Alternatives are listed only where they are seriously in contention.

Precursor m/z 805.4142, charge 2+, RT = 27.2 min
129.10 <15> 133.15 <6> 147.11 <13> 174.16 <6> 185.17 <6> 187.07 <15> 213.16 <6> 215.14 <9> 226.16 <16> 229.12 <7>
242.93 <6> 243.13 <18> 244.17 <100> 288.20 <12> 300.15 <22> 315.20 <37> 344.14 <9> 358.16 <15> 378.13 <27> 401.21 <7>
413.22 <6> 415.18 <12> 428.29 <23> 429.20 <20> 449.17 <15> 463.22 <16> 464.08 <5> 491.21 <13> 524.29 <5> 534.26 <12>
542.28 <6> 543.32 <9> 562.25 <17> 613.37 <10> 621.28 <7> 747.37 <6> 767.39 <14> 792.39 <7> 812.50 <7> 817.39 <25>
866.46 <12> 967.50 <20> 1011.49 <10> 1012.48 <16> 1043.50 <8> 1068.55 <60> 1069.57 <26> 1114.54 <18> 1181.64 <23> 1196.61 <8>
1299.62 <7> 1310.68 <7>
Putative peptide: GELEITTVNETYLK (90%)
Modifications: none; Calculated monoisotopic mass: 1608.8247 Da; Error: -6.7 ppm; Backbone bonds with an ion: 8 of 13; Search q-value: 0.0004; Species: Eubacterium maltosivorans; Measured neutral mass: 1608.814 Da
Marked peaks:
m/z 129.10: y1-H2O+
m/z 147.11: y1+
m/z 187.07: b2+
m/z 300.15: b3+
m/z 429.20: b4+
m/z 542.28: b5+
m/z 767.39: y6+
m/z 866.46: y7+
m/z 967.50: y8+
m/z 1068.55: y9+
m/z 1181.64: y10+
m/z 1310.68: y11+

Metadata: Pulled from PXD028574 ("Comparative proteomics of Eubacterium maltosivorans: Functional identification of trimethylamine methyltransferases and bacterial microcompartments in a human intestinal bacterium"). Organism: Eubacterium maltosivorans. Experimental condition: material: cells; medium: basal medium with 2.5 g/L peptone and 2.5 g/L yeast extract; time: late exponential phase. Protease used: trypsin. Precursors were fragmented using HCD; instrument: Orbitrap Exploris 480.